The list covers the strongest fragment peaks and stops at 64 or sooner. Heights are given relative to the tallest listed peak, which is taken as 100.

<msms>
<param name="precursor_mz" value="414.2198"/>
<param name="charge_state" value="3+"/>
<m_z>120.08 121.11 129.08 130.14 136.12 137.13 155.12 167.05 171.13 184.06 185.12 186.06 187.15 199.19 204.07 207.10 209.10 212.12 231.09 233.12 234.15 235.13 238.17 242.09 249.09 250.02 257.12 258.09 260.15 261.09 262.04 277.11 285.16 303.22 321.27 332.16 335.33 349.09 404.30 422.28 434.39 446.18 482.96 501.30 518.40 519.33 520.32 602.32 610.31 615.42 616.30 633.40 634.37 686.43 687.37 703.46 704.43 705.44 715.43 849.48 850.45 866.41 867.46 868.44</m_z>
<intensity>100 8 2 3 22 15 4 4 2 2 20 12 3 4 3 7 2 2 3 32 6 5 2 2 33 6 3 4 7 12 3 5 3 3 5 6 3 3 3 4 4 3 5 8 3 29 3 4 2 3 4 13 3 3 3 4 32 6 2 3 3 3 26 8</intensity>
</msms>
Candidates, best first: {"FEPYANPTK(+8)R(+10)": 0.99}
Modified residues: a heavy SILAC label on K9 and a heavy SILAC label on R10; Calculated mass: 1239.6367 Da; Precursor mass error: +0.7 ppm; Cleavages seen: 8 of 9; From protein: Heterogeneous nuclear ribonucleoprotein M (HNRNPM, P52272); Species: Homo sapiens; Observed mass: 1239.638 Da
Ions assigned:
  120.08 immonium F
  136.12 immonium Y
  185.12 y1
  249.09 a2
  277.11 b2
  303.22 y2-H2O
  321.27 y2
  404.30 y3-H2O
  422.28 y3
  434.39 y7++
  482.96 y8++
  501.30 y4-H2O
  519.33 y4
  520.32 y4 13C
  633.40 y5
  634.37 y5 13C
  704.43 y6
  705.44 y6 13C
  867.46 y7
  868.44 y7 13C

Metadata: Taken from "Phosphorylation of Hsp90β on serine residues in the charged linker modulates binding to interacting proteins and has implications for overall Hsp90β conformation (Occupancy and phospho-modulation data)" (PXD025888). The sample comes from Homo sapiens. MS used: Orbitrap Fusion. Fragment m/z values are accurate only to about 0.5.